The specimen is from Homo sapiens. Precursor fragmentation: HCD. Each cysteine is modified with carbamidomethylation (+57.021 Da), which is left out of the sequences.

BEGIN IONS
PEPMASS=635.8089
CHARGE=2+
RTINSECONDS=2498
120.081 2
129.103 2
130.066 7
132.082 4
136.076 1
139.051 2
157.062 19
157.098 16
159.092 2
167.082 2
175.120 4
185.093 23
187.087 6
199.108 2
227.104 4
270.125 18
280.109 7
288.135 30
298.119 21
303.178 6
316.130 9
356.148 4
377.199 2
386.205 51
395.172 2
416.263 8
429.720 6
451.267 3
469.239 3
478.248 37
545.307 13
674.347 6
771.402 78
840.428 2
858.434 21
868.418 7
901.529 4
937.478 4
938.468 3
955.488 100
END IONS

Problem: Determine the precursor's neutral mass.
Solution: With 1.00728 as the proton mass, (m/z − 1.00728) × 2 = 1269.603 Da.

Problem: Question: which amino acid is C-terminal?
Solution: R (arginine).

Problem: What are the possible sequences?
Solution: EWPSPEELGAR (99%)

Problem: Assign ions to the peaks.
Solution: y1 175.120, y3 303.178, y4 416.263, y5 545.307, y6 674.347, y7 771.402, y7++ 386.205, y8 858.434, y8++ 429.720, y9 955.488, y9++ 478.248, b2 316.130, y7-H2O++ 377.199, y8-H2O 840.428, y9-H2O 937.478, y9-NH3 938.468, y9-H2O++ 469.239, b2-H2O 298.119, b3-H2O 395.172, a2 288.135, int PS-CO 157.098, int PS-H2O 167.082, int PS 185.093, int PE-CO 199.108, int PE 227.104, int PEE 356.148, immonium W 159.092

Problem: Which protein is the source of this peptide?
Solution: Protein Smaug homolog 2 (SAMD4B, Q5PRF9), residues 249 to 259.

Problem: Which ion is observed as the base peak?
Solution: The peak at m/z 955.488 comes from y9, that is, the last 9 residues (PSPEELGAR), charge 1+.